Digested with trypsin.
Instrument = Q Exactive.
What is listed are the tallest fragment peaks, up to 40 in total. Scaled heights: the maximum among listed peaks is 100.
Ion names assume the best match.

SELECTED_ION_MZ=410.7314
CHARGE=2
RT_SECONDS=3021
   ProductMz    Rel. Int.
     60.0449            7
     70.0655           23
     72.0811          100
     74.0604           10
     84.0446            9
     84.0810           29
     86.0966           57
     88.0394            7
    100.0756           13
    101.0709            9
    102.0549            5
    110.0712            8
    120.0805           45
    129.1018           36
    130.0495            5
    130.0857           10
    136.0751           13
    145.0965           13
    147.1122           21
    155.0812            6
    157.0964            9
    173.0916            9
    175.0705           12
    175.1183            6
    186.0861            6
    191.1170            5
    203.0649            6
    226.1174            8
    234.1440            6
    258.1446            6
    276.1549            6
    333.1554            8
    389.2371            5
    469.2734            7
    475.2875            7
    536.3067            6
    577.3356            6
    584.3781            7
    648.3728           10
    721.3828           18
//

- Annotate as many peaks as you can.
  y1 +K at 147.1122, y2 +E at 276.1549, y3 +I at 389.2371, y4 +F at 536.3067, y6 +GQ at 721.3828, b2 +VG at 157.0964, y1-NH3 at 130.0857, y2-H2O at 258.1446, a2 at 129.1018, int. GQ at 186.0861, int. GQF at 333.1554, immonium V at 72.0811, immonium E-H2O at 84.0446, immonium K-NH3 at 84.0810, immonium L/I at 86.0966, immonium Q at 101.0709, immonium E at 102.0549, immonium F at 120.0805

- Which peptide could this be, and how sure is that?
  VGQFIEK
P(correct): 99%

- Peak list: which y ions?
  y1, y2, y3, y4 and y6.

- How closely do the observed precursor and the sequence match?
  Referenced to the computed m/z of 410.7318, the error is -1.0 ppm.